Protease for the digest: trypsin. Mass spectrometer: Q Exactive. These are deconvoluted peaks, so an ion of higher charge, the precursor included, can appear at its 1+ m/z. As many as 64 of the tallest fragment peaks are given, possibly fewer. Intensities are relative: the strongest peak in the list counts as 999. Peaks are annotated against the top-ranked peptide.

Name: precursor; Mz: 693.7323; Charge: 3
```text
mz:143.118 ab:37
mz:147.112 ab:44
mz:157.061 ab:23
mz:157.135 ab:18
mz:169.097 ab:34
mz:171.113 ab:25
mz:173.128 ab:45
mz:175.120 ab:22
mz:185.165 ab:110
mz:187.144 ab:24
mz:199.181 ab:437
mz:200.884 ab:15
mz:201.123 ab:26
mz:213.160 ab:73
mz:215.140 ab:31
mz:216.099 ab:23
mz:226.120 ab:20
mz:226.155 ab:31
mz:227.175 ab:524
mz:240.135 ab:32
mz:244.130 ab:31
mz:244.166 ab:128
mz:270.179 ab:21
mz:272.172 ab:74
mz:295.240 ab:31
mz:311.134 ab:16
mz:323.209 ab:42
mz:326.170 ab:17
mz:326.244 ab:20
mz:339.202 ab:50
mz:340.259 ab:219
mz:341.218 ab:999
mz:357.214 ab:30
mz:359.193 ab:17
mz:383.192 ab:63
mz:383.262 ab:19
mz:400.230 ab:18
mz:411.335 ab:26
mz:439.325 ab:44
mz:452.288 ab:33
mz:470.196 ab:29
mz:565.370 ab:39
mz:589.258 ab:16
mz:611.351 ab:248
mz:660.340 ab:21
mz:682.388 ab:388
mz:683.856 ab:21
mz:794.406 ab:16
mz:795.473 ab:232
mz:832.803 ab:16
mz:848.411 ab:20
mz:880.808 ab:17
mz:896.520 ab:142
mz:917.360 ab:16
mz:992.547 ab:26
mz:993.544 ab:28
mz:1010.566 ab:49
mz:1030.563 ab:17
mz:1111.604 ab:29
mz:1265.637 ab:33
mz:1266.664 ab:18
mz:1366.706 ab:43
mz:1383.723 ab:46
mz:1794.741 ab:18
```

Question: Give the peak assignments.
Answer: 147.112 y1 | 244.166 y2 | 341.218 y3 | 171.113 y3++ | 611.351 y6 | 682.388 y7 | 795.473 y8 | 896.520 y9 | 1010.566 y10 | 1111.604 y11 | 1383.723 y14 | 227.175 b2 | 340.259 b3 | 439.325 b4 | 226.155 y2-H2O | 323.209 y3-H2O | 992.547 y10-H2O | 993.544 y10-NH3 | 1265.637 y13-NH3 | 1366.706 y14-NH3 | 683.856 y14-NH3++ | 565.370 b6-H2O | 199.181 a2 | 411.335 a4 | 173.128 int(SI-CO) | 185.165 int(IV-CO) | 187.144 int(IT-CO) | 201.123 int(SI) | 213.160 int(IV) | 215.140 int(IT) | 216.099 int(NT) | 226.120 int(VGS-H2O) | 244.130 int(VGS) | 270.179 int(IVG) | 326.244 int(IIV) | 357.214 int(IVGS) | 359.193 int(GSIT) | 383.262 int(IIVG)

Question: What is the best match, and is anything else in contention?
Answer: LIIVGSITGNTNTLAGNVPPK
Assignment confidence: very high
Other possibilities: nothing close

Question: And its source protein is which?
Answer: Protochlorophyllide reductase A, chloroplastic (PORA, Q42536), residues 227 to 247; the same sequence is also encoded elsewhere (other genes: 3).

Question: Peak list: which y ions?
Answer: y1, y2, y3, y6, y7, y8, y9, y10, y11 and y14.